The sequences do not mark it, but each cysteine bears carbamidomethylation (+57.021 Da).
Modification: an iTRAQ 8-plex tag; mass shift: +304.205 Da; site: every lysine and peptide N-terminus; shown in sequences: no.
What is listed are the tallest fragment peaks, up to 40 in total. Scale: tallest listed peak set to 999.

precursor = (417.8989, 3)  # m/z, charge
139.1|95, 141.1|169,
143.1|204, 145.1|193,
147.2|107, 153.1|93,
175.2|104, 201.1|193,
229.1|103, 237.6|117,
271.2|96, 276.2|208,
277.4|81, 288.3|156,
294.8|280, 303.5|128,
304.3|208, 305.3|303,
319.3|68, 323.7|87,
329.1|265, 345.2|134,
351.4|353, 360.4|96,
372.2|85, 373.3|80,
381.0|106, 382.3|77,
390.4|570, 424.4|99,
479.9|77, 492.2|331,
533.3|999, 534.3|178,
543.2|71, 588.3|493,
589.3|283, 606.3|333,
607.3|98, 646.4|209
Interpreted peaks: y1 175.2, y2 276.2, y4 492.2, y5 606.3, y6(2+) 360.4, b2 533.3, b3 646.4, b4(2+) 381.0, b5(2+) 424.4, b6-H2O(2+) 479.9, a1 390.4, b2 iso1 534.3, y5 iso1 607.3
Peptide candidates: {"LDLNSETR": 0.99}
Chemical formula: C45[13C]7H90N15[15N]O19 | Precursor mass error: -2.0 ppm | Matched intensity: 43% | Bonds covered: 6 of 7 | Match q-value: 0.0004 | Observed mass: 1250.675 Da | Order taken from the database: L1-D2

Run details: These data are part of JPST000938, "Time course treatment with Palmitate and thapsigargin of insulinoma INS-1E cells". Sampled organism(s): Rattus rattus. Experimental condition: material: INS-1E insulinoma cells; strain: INS-1E. The proteins underwent trypsin digestion. Peptides were fragmented with CID and the spectra were recorded on LTQ Orbitrap Velos. The fragment scans are low resolution (about ±0.5 m/z).